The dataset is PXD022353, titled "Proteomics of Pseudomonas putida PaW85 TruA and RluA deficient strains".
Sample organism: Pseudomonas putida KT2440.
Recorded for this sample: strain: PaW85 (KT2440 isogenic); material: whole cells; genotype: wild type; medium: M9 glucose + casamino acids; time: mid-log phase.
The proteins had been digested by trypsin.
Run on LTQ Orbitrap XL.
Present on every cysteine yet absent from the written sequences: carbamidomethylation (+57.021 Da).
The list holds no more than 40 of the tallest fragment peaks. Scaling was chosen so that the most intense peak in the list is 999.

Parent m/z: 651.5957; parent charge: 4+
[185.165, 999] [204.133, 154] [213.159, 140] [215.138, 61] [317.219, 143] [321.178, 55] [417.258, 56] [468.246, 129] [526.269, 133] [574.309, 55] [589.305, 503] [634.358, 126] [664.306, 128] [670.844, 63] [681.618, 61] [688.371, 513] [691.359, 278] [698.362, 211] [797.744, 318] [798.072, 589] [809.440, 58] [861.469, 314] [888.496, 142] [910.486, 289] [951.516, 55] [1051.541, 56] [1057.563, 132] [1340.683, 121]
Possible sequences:
- VIASNRHDIKEPWFTDTYLLGK - 0.90
Modifications: none; Chemical formula: C120H183N31O34; Calculated mass: 2602.3544 Da; Cleavages seen: 7 of 21; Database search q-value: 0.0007; Protein match: Multicopper oxidase (cumA, Q88P19); Location: 410-431; Protein's organism: Pseudomonas putida; Precursor neutral mass: 2602.354 Da
Annotation: {"185.17": "a2", "204.13": "y2", "213.16": "b2", "317.22": "y3", "468.25": "b5-NH3", "670.84": "y11^2", "797.74": "y20^3", "798.07": "y20^3 iso1", "809.44": "y7", "910.49": "y8", "1051.54": "y17-NH3^2", "1057.56": "y9", "1340.68": "y11"}